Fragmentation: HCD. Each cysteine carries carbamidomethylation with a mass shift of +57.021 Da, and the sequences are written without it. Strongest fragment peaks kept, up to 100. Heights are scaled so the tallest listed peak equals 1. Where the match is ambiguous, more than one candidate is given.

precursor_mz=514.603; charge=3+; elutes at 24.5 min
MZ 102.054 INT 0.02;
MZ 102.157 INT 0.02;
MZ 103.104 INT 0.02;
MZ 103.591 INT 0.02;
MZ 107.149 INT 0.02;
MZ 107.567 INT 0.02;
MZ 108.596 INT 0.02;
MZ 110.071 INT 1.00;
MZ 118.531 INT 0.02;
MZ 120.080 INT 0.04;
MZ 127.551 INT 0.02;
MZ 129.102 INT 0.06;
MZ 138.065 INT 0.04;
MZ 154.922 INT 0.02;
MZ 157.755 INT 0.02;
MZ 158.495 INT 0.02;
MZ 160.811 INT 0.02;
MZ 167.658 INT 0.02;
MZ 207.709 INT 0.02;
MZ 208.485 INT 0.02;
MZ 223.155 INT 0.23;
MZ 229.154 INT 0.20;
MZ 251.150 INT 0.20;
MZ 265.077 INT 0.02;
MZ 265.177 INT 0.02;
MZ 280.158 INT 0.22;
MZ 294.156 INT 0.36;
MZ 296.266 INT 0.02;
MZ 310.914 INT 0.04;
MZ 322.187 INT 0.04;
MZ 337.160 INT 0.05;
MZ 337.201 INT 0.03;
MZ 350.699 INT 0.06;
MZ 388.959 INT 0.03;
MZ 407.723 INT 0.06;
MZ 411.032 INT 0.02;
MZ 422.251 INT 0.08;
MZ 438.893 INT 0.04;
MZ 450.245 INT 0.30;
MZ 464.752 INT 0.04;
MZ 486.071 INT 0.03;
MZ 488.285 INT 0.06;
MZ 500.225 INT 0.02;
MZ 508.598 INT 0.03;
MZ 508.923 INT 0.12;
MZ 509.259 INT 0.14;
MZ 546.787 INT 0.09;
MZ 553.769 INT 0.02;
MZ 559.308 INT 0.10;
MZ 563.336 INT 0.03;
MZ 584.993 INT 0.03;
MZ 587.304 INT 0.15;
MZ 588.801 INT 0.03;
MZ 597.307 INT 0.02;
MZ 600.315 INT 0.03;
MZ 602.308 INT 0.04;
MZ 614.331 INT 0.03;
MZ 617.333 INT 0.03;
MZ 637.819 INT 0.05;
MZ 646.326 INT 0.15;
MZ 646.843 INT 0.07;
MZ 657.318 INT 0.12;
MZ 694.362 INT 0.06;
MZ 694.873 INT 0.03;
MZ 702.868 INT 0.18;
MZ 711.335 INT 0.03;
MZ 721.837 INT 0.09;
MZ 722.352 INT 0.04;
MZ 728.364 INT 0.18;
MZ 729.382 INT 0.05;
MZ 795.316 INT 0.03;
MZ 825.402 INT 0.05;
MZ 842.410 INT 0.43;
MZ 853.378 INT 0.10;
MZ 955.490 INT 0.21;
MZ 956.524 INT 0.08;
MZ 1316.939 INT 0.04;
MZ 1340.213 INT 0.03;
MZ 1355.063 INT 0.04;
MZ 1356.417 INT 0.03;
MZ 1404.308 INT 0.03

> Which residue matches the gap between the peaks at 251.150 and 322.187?
The step is 71.037; alanine (A) has residue mass 71.037 and matches it.

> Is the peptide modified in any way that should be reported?
None to report.

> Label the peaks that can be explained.
229.15 -> y2+ +PL | 614.33 -> y5+ +DRN | 728.36 -> y6+ +N | 842.41 -> y7+ +N | 955.49 -> y8+ +L | 546.79 -> y9++ +H | 646.33 -> y11++ +AQ | 702.87 -> y12++ +L | 251.15 -> b2+ +HL | 322.19 -> b3+ +A | 450.25 -> b4+ +Q | 587.30 -> b5+ +H | 294.16 -> b5++ | 350.70 -> b6++ +L | 407.72 -> b7++ +N | 657.32 -> b11++ | 597.31 -> y5-NH3+ | 711.34 -> y6-NH3+ | 637.82 -> y11-NH3++ | 694.36 -> y12-NH3++ | 223.16 -> a2+ | 422.25 -> a4+ | 559.31 -> a5+ | 508.60 -> precursor-H2O+++ | 508.92 -> precursor-NH3+++ | 337.16 -> internal-AQH | 110.07 -> immonium H | 509.26 -> precursor-NH3+++ M+1

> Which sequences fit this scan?
HLAQHLNNDRNPL
Assignment confidence: 99%

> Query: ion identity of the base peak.
m/z 110.071 is due to immonium H, that is, the immonium ion of histidine.

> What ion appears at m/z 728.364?
m/z 728.364 is assigned as y6+, that is, the last 6 residues (NDRNPL), charge 1+.

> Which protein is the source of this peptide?
Semenogelin-1 (SEMG1, P04279), residues 448 to 460.